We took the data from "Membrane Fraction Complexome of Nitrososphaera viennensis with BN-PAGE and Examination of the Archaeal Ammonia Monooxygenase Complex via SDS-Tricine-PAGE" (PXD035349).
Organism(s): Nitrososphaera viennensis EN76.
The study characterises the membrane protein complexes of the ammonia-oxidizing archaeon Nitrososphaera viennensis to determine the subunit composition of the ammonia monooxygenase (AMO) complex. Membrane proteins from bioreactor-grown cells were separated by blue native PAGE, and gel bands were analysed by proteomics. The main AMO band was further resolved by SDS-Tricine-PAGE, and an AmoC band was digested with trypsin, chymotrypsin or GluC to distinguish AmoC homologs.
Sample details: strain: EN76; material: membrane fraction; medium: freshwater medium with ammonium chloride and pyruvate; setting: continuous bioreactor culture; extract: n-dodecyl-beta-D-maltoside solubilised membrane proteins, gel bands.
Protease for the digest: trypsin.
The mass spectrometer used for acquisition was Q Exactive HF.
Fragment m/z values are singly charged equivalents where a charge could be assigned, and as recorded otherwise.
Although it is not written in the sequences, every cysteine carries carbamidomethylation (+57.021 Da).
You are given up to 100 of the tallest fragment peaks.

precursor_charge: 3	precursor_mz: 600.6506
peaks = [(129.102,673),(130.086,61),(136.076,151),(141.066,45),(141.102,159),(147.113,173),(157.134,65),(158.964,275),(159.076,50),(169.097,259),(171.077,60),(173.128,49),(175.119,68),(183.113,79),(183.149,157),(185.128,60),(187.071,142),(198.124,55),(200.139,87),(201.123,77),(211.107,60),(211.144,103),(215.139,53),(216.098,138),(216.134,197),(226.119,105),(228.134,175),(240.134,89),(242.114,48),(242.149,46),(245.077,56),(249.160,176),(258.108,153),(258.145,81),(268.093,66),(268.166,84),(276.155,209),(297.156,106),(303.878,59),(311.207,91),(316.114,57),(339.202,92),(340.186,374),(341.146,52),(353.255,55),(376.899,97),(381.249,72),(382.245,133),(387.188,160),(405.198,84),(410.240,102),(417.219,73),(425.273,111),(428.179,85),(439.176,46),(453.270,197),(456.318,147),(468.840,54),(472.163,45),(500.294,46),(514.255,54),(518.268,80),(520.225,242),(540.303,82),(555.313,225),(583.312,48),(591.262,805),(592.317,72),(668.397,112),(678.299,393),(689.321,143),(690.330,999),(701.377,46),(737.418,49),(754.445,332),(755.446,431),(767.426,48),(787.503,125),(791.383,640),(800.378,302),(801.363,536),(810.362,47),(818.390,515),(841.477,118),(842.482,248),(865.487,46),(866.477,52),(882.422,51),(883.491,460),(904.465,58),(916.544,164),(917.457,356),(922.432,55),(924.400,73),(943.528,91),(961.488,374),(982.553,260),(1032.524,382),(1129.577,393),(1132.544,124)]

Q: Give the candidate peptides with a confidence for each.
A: SKPIEISQVQVADEEK
Estimated confidence: very high, 99%

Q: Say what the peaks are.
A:
690.330 y6
591.262 y5
129.102 y1-H2O
801.363 y7-NH3
818.390 y7
883.491 b8
340.186 int(PIE)
917.457 y8
800.378 y7-H2O
982.553 b9
520.225 y4
555.313 b5
276.155 y2
216.134 b2
453.270 int(PIEI)
147.113 y1
387.188 y3-H2O
1132.544 y10
668.397 b6
405.198 y3
540.303 int(PIEIS)
258.145 y2-H2O
130.086 y1-NH3
316.114 int(ADE)
198.124 b2-H2O
514.255 y9-H2O^2
737.418 b7-H2O

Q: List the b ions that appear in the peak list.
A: b2, b5, b6, b8 and b9.

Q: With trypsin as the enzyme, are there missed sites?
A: Missed cleavages: none.

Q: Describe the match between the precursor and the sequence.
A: m/z (calc) = 600.6510; error = -0.7 ppm.